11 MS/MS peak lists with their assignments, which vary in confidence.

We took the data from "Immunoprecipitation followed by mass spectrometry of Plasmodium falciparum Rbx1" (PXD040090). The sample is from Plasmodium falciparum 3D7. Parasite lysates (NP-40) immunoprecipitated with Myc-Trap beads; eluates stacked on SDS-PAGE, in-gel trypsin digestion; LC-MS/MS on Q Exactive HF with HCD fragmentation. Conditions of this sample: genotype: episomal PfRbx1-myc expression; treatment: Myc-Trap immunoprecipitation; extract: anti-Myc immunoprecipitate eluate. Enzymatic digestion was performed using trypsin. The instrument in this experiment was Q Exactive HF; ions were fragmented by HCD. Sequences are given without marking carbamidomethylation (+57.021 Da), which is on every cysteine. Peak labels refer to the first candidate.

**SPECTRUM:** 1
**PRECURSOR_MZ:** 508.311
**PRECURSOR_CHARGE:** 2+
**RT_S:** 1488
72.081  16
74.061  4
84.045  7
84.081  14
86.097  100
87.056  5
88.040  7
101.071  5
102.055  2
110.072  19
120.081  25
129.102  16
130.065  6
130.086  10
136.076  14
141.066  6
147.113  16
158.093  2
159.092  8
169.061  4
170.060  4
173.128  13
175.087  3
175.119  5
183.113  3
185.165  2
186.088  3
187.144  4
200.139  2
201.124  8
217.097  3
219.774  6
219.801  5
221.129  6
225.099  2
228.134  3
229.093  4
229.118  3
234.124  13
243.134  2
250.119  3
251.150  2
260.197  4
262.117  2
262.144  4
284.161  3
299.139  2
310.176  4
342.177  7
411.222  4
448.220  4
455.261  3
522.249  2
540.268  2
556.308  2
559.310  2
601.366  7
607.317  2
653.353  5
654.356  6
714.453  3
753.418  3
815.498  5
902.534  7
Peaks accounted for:
147.11 y1
260.20 y2
601.37 y5
714.45 y6
815.50 y7
902.53 y8
201.12 b2
129.10 y1-H2O
130.09 y1-NH3
183.11 b2-H2O
284.16 b3-H2O
173.13 a2
342.18 internal-INN
455.26 internal-INNL
74.06 imm. T
84.08 imm. K-NH3
86.10 imm. L/I
87.06 imm. N
Sequence: ISTINNLIK
Probability: 99%
PTMs: none | Calculated monoisotopic mass: 1014.6073 Da

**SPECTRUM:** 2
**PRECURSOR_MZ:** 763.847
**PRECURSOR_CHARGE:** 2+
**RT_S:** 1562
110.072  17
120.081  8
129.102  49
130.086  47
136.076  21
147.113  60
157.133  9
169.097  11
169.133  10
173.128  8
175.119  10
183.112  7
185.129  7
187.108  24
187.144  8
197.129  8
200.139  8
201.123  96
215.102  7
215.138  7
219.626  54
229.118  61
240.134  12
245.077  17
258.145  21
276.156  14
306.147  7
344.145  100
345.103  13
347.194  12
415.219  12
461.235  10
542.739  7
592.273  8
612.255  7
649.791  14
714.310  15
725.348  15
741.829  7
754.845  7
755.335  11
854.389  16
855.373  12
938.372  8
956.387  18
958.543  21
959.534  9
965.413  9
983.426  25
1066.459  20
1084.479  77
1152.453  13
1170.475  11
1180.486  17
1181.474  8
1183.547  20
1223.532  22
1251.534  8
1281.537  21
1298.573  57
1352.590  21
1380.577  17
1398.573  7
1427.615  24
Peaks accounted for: no ion series assigned
Sequence: no peptide assigned

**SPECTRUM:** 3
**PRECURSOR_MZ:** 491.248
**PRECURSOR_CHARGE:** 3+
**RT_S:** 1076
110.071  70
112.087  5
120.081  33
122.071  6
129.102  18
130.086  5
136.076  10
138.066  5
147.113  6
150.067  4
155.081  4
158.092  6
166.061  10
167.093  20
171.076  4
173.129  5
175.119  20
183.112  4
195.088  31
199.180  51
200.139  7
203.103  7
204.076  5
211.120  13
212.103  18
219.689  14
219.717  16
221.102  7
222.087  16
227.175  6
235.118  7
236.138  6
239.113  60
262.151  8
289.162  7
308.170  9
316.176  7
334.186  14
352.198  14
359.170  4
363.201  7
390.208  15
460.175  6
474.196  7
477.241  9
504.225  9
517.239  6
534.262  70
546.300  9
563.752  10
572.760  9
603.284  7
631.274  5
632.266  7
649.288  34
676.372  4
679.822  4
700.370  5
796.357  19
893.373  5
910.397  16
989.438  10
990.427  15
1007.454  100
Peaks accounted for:
175.12 y1
289.16 y2
572.76 y9^2
679.82 y11^2
227.18 b2
632.27 b5
158.09 y1-NH3
563.75 y9-H2O^2
199.18 a2
110.07 imm. H
112.09 imm. R-NH3
Sequence: LITEHNNPIINR with a calcium ion in place of two protons (+37.947 Da); the site is not settled
Probability: 50%
Next best: LITHENNPIINR, carrying a calcium ion in place of two protons (+37.947 Da) at an undetermined site (confidence 5%); something unlisted (confidence 45%)
The order of two neighbouring residues is in doubt.

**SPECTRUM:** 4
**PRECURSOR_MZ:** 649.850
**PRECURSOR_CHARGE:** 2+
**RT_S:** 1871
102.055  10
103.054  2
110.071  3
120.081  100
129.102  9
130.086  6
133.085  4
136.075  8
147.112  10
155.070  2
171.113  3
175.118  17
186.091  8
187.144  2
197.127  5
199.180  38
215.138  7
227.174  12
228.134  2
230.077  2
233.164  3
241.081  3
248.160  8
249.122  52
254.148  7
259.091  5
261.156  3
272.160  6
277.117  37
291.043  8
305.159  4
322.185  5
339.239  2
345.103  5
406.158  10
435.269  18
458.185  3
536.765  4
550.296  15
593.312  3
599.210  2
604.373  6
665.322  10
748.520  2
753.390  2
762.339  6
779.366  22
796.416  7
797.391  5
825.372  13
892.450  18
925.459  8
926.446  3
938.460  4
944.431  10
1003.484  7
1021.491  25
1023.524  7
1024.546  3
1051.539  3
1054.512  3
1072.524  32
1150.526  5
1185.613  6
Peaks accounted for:
147.11 y1
248.16 y2
796.42 y7
925.46 y8
1072.52 y9
536.77 y9^2
1185.61 y10
593.31 y10^2
227.17 b2
825.37 b7
938.46 b8
1051.54 b9
129.10 y1-H2O
130.09 y1-NH3
1054.51 y9-H2O
199.18 a2
102.06 imm. E
120.08 imm. F
Sequence: IIFEANDILTK with a sodium ion in place of a proton (+21.982 Da) (unlocalised)
Probability: 90%

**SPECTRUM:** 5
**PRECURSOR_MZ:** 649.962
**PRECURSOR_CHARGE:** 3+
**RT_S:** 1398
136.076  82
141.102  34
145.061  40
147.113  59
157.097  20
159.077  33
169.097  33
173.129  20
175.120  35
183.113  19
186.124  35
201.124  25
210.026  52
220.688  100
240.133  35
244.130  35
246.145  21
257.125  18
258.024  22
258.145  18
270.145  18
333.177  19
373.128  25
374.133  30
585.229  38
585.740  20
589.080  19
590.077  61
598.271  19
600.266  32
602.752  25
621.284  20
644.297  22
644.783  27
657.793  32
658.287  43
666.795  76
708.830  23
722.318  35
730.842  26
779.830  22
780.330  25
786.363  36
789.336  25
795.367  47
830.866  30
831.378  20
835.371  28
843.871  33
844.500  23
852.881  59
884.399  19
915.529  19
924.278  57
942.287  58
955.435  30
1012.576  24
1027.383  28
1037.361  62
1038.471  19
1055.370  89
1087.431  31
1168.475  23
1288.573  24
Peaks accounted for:
147.11 y1
333.18 y3
666.80 y11^2
730.84 y12^2
795.37 y13^2
852.88 y14^2
145.06 b2
244.13 b3
258.15 y2-H2O
657.79 y11-H2O^2
658.29 y11-NH3^2
786.36 y13-H2O^2
843.87 y14-H2O^2
136.08 imm. Y
Sequence: SGVDEKPMIEVTYQGEK, carrying a calcium ion in place of two protons (+37.947 Da) at an undetermined site
Probability: 40%
Next best: something unlisted (confidence 60%)

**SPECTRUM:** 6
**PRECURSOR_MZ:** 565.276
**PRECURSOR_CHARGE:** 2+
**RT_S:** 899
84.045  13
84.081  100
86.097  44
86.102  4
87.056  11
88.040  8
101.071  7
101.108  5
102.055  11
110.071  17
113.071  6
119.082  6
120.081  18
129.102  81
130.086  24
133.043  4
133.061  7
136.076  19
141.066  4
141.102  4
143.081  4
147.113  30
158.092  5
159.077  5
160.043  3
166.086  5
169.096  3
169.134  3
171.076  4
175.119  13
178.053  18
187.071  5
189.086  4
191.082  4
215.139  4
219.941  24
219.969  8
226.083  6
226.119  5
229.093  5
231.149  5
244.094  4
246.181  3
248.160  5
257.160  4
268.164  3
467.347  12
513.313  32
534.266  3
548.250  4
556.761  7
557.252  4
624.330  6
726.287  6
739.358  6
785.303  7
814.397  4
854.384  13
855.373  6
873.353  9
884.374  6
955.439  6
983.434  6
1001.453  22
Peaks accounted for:
147.11 y1
246.18 y2
624.33 y5
739.36 y6
854.38 y7
1001.45 y8
785.30 b6
884.37 b7
983.43 b8
129.10 y1-H2O
130.09 y1-NH3
101.11 a1
556.76 precursor-NH3^2
84.05 imm. Q-NH3
84.08 imm. K-NH3
88.04 imm. D
101.07 imm. Q
120.08 imm. F
Sequence: KFDDQEVVK plus a sodium ion in place of a proton (+21.982 Da), site not determined
Probability: 90%

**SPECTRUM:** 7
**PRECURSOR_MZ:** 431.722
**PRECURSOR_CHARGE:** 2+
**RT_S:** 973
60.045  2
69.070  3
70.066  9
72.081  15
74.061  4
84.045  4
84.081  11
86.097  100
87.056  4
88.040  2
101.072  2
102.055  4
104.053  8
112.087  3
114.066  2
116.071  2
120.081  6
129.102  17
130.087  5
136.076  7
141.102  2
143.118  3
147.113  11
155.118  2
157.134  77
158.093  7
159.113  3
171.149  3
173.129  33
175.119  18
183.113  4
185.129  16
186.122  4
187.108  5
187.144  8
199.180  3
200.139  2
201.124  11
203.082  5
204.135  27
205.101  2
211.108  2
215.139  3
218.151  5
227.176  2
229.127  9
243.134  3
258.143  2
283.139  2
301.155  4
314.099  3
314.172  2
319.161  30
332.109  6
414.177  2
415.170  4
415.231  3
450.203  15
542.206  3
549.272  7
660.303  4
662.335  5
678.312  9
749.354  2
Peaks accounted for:
147.11 y1
204.14 y2
319.16 y3
450.20 y4
549.27 y5
678.31 y6
185.13 b2
314.17 b3
129.10 y1-H2O
130.09 y1-NH3
186.12 y2-H2O
187.11 y2-NH3
660.30 y6-H2O
157.13 a2
215.14 internal-IE-CO
243.13 internal-IE
72.08 imm. V
84.05 imm. E-H2O
84.08 imm. K-NH3
86.10 imm. L/I
102.06 imm. E
104.05 imm. M
Sequence: AIEVMN[+0.9840]GK
Probability: 99%
PTMs: deamidation on N6 | Calculated monoisotopic mass: 861.4266 Da

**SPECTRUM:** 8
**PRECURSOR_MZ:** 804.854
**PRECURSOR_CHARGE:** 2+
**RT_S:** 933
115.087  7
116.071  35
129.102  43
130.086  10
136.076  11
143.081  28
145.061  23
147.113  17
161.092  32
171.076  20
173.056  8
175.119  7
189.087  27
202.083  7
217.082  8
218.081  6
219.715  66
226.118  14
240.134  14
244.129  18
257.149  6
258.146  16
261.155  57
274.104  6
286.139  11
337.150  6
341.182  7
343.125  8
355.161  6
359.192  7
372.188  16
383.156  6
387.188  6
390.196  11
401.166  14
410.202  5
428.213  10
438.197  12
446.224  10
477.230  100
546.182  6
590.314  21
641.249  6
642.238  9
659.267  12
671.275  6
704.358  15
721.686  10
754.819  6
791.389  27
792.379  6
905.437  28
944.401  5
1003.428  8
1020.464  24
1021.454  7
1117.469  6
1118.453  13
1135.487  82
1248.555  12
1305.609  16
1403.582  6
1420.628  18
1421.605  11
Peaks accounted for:
147.11 y1
261.16 y2
390.20 y3
477.23 y4
590.31 y5
704.36 y6
791.39 y7
905.44 y8
1020.46 y9
1135.49 y10
1420.63 y13
189.09 b2
129.10 y1-H2O
130.09 y1-NH3
244.13 y2-NH3
372.19 y3-H2O
1003.43 y9-NH3
1117.47 y10-H2O
1118.45 y10-NH3
1403.58 y13-NH3
171.08 b2-H2O
343.13 b4-H2O
161.09 a2
145.06 internal-N[+0.9840]G-CO
173.06 internal-N[+0.9840]G
202.08 internal-NS
217.08 internal-TN[+0.9840]
274.10 internal-TN[+0.9840]G
286.14 internal-N[+0.9840]GI
387.19 internal-TN[+0.9840]GI
401.17 internal-N[+0.9840]GID
Sequence: STN[+0.9840]GIDDNSNISENK
Probability: 99%
PTMs: deamidation on N3 | Calculated monoisotopic mass: 1607.6911 Da

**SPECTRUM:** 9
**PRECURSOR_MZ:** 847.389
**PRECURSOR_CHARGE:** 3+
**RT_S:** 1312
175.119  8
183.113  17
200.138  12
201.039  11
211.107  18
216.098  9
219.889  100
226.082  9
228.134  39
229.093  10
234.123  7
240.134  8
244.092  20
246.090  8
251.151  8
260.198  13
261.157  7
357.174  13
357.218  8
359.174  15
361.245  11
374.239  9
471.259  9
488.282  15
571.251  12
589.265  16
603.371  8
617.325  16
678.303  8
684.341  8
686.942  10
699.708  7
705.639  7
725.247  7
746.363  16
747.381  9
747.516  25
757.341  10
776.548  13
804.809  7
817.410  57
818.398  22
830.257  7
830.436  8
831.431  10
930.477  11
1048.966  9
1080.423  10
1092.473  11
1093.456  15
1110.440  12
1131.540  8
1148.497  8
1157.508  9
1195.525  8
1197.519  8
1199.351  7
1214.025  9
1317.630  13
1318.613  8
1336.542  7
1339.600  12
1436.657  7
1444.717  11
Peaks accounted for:
260.20 y2
374.24 y3
488.28 y4
617.33 y5
746.36 y6
817.41 y7
930.48 y8
1131.54 y10
1339.60 y12
1048.97 y19^2
1092.47 y20^2
1214.03 y22^2
228.13 b2
357.17 b3
357.22 y3-NH3
471.26 y4-NH3
1148.50 y21-NH3^2
211.11 b2-NH3
200.14 a2
Sequence: INESSSNQNNIGENSIAEENNIK + a sodium ion in place of a proton (+21.982 Da) (site open)
Probability: 90%

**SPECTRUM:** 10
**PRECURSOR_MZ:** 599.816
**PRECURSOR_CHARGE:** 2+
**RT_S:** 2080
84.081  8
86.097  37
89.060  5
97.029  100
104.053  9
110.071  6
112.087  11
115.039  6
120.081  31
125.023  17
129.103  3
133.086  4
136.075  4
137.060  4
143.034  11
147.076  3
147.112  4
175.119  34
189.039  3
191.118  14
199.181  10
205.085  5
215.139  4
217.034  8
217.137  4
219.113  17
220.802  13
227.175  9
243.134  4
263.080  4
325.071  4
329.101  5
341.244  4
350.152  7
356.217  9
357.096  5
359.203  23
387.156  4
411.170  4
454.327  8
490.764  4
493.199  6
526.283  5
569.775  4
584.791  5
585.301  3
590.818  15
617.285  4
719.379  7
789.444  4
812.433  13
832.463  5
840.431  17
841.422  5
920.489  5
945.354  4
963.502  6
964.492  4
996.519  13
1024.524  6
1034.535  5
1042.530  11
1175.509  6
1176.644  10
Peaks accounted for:
175.12 y1
359.20 y3
490.76 y8^2
526.28 y9^2
219.11 b2
350.15 b3
840.43 b7
1024.52 b9
493.20 y4-NH3
963.50 y8-NH3
1034.54 y9-NH3
191.12 a2
812.43 a7
996.52 a9
86.10 imm. L/I
104.05 imm. M
112.09 imm. R-NH3
120.08 imm. F
Sequence: FAMLLLEPSR, carrying a sodium ion in place of a proton (+21.982 Da) at an undetermined site
Probability: 90%

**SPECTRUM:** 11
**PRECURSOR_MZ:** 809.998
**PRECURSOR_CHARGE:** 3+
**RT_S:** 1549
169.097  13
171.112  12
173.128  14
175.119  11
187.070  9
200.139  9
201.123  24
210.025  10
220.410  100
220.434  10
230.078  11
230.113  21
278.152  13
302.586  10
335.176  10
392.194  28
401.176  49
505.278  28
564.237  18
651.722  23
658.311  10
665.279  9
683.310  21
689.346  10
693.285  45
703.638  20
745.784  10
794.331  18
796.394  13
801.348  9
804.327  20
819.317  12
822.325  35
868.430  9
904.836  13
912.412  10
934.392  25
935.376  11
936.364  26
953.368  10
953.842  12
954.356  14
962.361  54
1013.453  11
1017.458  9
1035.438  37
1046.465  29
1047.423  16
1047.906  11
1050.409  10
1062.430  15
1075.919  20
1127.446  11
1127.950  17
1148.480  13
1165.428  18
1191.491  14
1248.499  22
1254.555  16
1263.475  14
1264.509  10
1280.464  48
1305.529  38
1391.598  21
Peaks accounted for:
278.15 y2
335.18 y3
392.19 y4
505.28 y5
934.39 y8
1035.44 y9
401.18 b3
564.24 b4
693.29 b5
822.33 b6
936.36 b7
1050.41 b8
1165.43 b9
1280.46 b10
904.84 b14^2
962.36 b15^2
1075.92 b18^2
1127.45 y19-H2O^2
953.84 b15-NH3^2
794.33 a6
804.33 precursor-NH3^3
171.11 internal-LG
230.08 internal-ND
1127.95 y19-H2O^2 13C
Sequence: REDYEENNDDITYEDLGGMK plus a sodium ion in place of a proton (+21.982 Da), site not determined
Probability: 90%